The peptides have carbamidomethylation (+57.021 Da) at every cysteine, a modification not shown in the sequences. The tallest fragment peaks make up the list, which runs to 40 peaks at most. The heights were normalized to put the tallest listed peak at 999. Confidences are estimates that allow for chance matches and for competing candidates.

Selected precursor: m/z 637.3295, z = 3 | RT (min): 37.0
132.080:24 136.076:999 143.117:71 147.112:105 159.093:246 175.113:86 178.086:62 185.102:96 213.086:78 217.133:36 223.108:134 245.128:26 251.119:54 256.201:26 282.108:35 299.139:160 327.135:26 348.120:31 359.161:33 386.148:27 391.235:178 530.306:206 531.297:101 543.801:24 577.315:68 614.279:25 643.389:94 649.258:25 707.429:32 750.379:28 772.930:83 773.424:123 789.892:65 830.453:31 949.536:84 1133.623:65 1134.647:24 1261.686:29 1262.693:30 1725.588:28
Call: YSDPSVQSDIKLWPFK 0.90
Mods: none; Molecular formula: C90H132N20O26; Calculated mass: 1908.9622 Da; Mass error: +2.4 ppm; Explained intensity: 58%; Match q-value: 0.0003; Stretches of unproven order: Y1-S2, P4-V6, S8-L12, P14-F15
Fragment matches: immonium Y 136.076, y1 147.112, immonium W 159.093, internal DP 213.086, internal PF-CO 217.133, a2 223.108, internal PF 245.128, b3-H2O 348.120, y3 391.235, y4 577.315, internal PSVQSD 614.279, y13^2 772.930, y14^2 830.453, y9 1133.623, y10 1261.686, y10 M+1 1262.693

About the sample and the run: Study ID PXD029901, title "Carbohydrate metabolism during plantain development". Sample: Musa AAB Group. Recorded for this sample: material: fruit pulp; extract: phenol extraction, ammonium acetate precipitation, tryptic digest. The proteins had been digested by trypsin. Spectra from Q Exactive.